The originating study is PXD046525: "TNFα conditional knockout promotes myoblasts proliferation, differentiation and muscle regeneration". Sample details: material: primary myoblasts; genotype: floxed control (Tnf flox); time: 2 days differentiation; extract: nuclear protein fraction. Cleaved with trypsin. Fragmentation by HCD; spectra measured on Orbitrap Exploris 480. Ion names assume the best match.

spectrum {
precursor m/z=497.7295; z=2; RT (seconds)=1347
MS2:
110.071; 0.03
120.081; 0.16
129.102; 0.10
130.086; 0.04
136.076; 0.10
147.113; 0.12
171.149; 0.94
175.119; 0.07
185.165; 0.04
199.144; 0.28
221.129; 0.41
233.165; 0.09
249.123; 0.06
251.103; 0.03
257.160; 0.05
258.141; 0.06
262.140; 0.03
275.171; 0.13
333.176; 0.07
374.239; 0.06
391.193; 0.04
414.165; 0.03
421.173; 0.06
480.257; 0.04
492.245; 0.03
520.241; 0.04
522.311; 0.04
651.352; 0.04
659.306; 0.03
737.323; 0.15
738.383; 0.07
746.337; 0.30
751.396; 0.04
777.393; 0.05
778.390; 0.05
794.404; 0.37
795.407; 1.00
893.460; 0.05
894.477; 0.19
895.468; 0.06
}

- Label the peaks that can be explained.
  120.081,Imm-F
129.102,y1-H2O
130.086,y1-NH3
136.076,Imm-Y
147.113,y1
221.129,a2
249.123,b2
262.140,y2
333.176,y3
414.165,int. SYY
659.306,y5
746.337,y6

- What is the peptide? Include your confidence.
  #1 TFSYYADK (confidence 0.98)

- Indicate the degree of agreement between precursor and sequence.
  The calculated value is m/z 497.7295, and the resulting error is +0.1 ppm.

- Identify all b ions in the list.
  b2.

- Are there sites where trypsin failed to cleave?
  There are none.

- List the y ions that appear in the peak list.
  y1, y2, y3, y5 and y6.